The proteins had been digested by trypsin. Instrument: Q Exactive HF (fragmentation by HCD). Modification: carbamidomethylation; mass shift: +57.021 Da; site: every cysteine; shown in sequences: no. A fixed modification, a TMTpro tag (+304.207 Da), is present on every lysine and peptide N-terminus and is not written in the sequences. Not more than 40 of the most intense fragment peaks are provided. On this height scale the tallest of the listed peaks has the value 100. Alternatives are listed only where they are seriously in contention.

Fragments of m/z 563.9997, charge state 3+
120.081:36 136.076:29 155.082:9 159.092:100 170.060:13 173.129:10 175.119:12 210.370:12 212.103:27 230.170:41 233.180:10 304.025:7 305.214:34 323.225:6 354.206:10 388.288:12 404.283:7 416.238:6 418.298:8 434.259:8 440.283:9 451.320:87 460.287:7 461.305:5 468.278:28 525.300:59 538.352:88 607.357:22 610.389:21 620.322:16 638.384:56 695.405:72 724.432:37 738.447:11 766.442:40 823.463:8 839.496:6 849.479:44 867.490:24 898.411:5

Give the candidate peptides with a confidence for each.
YGLGATVWSK
Confidence: 99%

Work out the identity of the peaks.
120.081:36 [n/a] 136.076:29 [imm. Y] 155.082:9 [n/a] 159.092:100 [imm. W] 170.060:13 [n/a] 173.129:10 [n/a] 175.119:12 [n/a] 210.370:12 [n/a] 212.103:27 [n/a] 230.170:41 [n/a] 233.180:10 [n/a] 304.025:7 [n/a] 305.214:34 [whole tag] 323.225:6 [n/a] 354.206:10 [y3-17^2+] 388.288:12 [n/a] 404.283:7 [n/a] 416.238:6 [n/a] 418.298:8 [n/a] 434.259:8 [n/a] 440.283:9 [a1] 451.320:87 [y1] 460.287:7 [n/a] 461.305:5 [n/a] 468.278:28 [b1] 525.300:59 [b2] 538.352:88 [y2] 607.357:22 [n/a] 610.389:21 [a3] 620.322:16 [n/a] 638.384:56 [b3] 695.405:72 [b4] 724.432:37 [y3] 738.447:11 [a5] 766.442:40 [b5] 823.463:8 [n/a] 839.496:6 [a6] 849.479:44 [b6-18] 867.490:24 [b6] 898.411:5 [n/a]

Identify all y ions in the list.
y1, y2 and y3.

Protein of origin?
2-aminomuconic semialdehyde dehydrogenase (Aldh8a1, D3ZXY4), residues 417 to 426.